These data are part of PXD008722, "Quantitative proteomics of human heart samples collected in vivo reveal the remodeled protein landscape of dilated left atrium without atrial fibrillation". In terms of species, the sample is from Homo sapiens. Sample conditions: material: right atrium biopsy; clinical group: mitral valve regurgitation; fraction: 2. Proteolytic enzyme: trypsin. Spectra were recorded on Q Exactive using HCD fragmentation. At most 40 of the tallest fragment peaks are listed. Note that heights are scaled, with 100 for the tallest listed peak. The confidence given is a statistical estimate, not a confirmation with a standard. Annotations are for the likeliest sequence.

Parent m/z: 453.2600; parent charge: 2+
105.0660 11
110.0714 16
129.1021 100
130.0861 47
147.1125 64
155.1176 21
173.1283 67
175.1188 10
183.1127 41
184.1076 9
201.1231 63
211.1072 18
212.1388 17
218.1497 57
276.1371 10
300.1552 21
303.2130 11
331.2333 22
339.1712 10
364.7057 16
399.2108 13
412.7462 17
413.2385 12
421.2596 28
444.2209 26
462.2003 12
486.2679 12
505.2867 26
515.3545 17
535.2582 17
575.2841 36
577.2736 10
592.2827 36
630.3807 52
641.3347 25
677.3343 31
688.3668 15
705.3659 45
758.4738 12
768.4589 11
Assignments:
  147.11 y1
  218.15 y2
  331.23 y3
  515.35 y5
  630.38 y6
  758.47 y7
  276.14 b2
  462.20 b4
  575.28 b5
  688.37 b6
  129.10 y1-H2O
  130.09 y1-NH3
  201.12 y2-NH3
  212.14 b2-CH4SO
  421.26 prec-CH4SO++
  300.16 DAI internal
  413.24 DAII internal
Top candidate: M(ox)KDAIIAK [0.99]
Mods: oxidation on M1 | Molecular formula: C39H72N10O12S | Calculated monoisotopic mass: 904.5052 Da | Precursor mass error: +0.3 ppm | Stretches of unproven order: none